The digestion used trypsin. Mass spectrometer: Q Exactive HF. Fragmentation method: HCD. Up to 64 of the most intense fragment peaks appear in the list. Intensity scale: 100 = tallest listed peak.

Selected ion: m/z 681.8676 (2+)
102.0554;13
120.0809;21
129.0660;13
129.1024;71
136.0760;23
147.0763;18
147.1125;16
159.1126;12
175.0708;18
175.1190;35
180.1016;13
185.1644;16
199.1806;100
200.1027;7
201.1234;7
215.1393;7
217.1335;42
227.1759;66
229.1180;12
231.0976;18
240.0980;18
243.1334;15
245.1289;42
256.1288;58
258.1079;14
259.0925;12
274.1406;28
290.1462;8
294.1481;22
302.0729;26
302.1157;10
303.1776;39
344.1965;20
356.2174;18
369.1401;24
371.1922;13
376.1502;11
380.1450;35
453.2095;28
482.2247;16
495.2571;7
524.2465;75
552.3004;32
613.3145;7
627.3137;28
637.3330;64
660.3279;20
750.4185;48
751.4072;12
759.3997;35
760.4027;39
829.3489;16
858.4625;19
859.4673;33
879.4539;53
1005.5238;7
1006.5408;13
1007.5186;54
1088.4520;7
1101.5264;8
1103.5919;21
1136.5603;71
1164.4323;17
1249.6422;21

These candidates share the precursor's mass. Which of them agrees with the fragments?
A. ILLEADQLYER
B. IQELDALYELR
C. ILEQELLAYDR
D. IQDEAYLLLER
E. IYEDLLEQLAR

Option C: ILEQELLAYDR.

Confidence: 99%
Marked peaks:
175.1190  y1+ +R
290.1462  y2+ +D
453.2095  y3+ +Y
524.2465  y4+ +A
637.3330  y5+ +L
750.4185  y6+ +L
879.4539  y7+ +E
1007.5186  y8+ +Q
1136.5603  y9+ +E
1249.6422  y10+ +L
227.1759  b2+ +IL
356.2174  b3+ +E
613.3145  b5+ +QE
495.2571  y8-H2O++
199.1806  a2+
215.1393  LE-CO internal
240.0980  EQ-H2O internal
243.1334  LE internal
258.1079  EQ internal
371.1922  LEQ internal
102.0554  immonium E
136.0760  immonium Y